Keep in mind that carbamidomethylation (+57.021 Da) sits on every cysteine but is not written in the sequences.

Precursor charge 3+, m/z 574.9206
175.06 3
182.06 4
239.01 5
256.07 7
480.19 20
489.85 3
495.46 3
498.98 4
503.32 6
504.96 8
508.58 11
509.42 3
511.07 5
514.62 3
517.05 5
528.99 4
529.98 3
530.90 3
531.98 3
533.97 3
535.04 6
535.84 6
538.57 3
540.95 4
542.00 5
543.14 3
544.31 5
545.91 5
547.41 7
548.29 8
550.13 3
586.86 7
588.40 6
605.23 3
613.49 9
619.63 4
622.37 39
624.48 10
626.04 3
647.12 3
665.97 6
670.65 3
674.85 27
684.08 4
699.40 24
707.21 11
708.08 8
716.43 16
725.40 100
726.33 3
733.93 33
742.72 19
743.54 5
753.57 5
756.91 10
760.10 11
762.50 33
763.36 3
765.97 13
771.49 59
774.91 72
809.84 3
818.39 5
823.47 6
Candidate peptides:
  SSVTTAGHHHNNPGSGY (prob. 0.99)
Modifications: none
Elemental formula: C71H103N25O26
Cleavages seen: 10 of 16
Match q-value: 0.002
Source protein: Glutamate receptor ionotropic, NMDA 2B (Grin2b, Q01097)
Position in protein: 1353-1369
Observed mass: 1721.740 Da
Specificity: one end was not made by the enzyme
Annotation: b2+ (175.06) | y1+ (182.06) | y2+ (239.01) | y5+ (480.19) | b10++ (508.58) | b12-H2O++ (613.49) | b12++ (622.37) | y12++ (624.48) | y13++ (674.85) | b14++ (699.40) | y14-H2O++ (716.43) | y14++ (725.40) | b15-H2O++ (733.93) | b15++ (742.72) | b16-H2O++ (762.50) | y15-H2O++ (765.97) | b16++ (771.49) | y15++ (774.91) | y16++ (818.39)

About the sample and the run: The study's record names Mus musculus and Rattus norvegicus. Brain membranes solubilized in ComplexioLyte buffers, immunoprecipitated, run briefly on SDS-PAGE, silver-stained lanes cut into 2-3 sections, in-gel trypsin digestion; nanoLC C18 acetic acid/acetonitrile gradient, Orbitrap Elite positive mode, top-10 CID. Sample details: method: Orbitrap Elite, nanoLC-MS/MS, CID top-10, positive; genotype: wild type; treatment: affinity purification with anti-His-tag antibody. enzyme=trypsin. The data were collected using CID fragmentation. Fragment m/z values are accurate only to about 0.5.